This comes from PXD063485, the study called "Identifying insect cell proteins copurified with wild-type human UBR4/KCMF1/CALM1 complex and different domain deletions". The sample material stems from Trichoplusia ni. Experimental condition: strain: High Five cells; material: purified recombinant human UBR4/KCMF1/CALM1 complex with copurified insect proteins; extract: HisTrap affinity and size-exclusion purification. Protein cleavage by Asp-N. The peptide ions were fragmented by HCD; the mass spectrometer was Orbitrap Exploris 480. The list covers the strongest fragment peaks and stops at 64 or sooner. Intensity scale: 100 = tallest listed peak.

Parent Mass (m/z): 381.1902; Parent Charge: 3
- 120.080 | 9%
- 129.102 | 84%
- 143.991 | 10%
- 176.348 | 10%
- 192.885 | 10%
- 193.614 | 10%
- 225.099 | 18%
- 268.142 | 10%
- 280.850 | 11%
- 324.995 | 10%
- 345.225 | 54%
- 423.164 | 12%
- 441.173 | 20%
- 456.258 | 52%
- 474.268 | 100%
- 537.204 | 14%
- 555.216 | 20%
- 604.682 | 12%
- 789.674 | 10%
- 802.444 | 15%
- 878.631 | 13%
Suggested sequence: DSHTNLERVA (99%)
Mods: none | Molecular formula: C46H76N16O18 | Explained intensity: 61% | Bond coverage: 5 of 9 | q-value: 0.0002 | Order not shown by the fragments: D1-H3, R8-A10
Ion assignments:
y4: 474.268
y3: 345.225
y4-H2O: 456.258
b5: 555.216
b4: 441.173
internal-SH: 225.099
y7: 802.444
b5-H2O: 537.204
b4-H2O: 423.164